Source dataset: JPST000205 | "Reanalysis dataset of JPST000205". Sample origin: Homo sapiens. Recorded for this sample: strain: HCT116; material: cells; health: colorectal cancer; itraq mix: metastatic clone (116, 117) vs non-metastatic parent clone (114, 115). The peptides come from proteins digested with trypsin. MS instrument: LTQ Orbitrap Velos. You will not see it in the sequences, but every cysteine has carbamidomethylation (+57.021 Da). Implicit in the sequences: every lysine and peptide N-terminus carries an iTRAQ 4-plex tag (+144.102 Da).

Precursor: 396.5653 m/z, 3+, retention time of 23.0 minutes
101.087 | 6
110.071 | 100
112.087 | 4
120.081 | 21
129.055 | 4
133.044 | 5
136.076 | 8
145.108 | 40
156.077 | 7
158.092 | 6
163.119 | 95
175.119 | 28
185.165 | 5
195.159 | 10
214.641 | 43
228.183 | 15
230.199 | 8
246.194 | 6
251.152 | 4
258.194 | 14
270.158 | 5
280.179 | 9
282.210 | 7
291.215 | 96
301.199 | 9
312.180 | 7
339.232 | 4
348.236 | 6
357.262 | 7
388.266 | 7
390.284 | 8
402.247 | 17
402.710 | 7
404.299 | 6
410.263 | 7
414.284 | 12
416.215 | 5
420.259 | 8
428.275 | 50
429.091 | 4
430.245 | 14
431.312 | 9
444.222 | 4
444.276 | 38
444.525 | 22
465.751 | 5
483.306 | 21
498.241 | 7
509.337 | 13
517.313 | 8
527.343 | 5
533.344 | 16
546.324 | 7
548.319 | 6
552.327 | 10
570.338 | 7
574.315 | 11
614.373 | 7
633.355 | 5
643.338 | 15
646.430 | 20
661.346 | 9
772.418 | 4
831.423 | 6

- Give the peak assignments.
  {"291.22": "y1 +K", "428.28": "y2 +H", "214.64": "y2 2+", "527.34": "y3 +V", "614.37": "y4 +S", "831.42": "y6 +GC", "416.22": "y6 2+", "465.75": "y7 2+ +V", "258.19": "b1 +I", "357.26": "b2 +V", "414.28": "b3 +G", "574.32": "b4 +C", "661.35": "b5 +S", "410.26": "y2-H2O", "509.34": "y3-H2O", "643.34": "b5-H2O", "230.20": "a1", "546.32": "a4", "633.36": "a5", "110.07": "immonium H", "133.04": "immonium C(cam)", "145.11": "cleaved tag"}

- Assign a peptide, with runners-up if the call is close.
  IVGCSVHK
Posterior probability: 0.99
Could also be: n/a